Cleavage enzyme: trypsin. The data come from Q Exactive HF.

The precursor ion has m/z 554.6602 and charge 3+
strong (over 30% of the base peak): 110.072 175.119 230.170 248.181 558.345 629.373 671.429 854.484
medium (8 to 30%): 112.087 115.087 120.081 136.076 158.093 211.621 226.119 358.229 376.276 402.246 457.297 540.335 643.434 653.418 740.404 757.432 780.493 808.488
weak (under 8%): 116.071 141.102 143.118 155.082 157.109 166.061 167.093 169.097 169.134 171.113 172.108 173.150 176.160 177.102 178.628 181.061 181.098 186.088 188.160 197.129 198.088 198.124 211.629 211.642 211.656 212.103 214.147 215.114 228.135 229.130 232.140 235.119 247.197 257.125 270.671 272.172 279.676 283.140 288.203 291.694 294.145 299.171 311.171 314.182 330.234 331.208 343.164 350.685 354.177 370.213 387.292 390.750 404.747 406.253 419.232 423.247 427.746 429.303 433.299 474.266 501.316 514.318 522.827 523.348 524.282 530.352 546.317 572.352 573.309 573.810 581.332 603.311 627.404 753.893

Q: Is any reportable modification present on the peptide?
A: Yes, the peptide carries a TMT 6/10/11-plex tag on the N-terminus.

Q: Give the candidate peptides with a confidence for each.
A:
  [TMT6plex]-QVTLHPQGAVAVGR 99%

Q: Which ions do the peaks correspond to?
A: 110.072 [Imm-H], 112.087 [Imm-R-NH3], 143.118 [internal AV-CO], 157.109 [y1-H2O], 158.093 [y1-NH3], 171.113 [internal AV], 175.119 [y1], 186.088 [internal QG], 198.124 [internal PQ-CO], 215.114 [y2-NH3], 226.119 [internal PQ], 228.135 [internal GAV], 230.170 [tag ion], 232.140 [y2], 235.119 [internal HP], 257.125 [internal QGA], 283.140 [internal PQG], 299.171 [internal GAVA], 314.182 [y3-NH3], 330.234 [a1], 331.208 [y3], 354.177 [internal PQGA], 358.229 [b1], 402.246 [y4], 404.747 [b5(2+)], 419.232 [y9-NH3(2+)], 427.746 [y9(2+)], 429.303 [a2], 457.297 [b2], 501.316 [y5], 524.282 [internal PQGAVA], 530.352 [a3], 540.335 [b3-H2O], 558.345 [b3], 572.352 [y6], 581.332 [b9(2+)], 629.373 [y7], 643.434 [a4], 653.418 [b4-H2O], 671.429 [b4], 740.404 [y8-NH3], 757.432 [y8], 780.493 [a5], 808.488 [b5], 854.484 [y9]

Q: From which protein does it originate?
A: Orotate phosphoribosyltransferase (pyrE, Q31JZ7), residues 52 to 65; number of other genes with the same peptide: 1.

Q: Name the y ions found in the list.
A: y1, y2, y3, y4, y5, y6, y7, y8 and y9.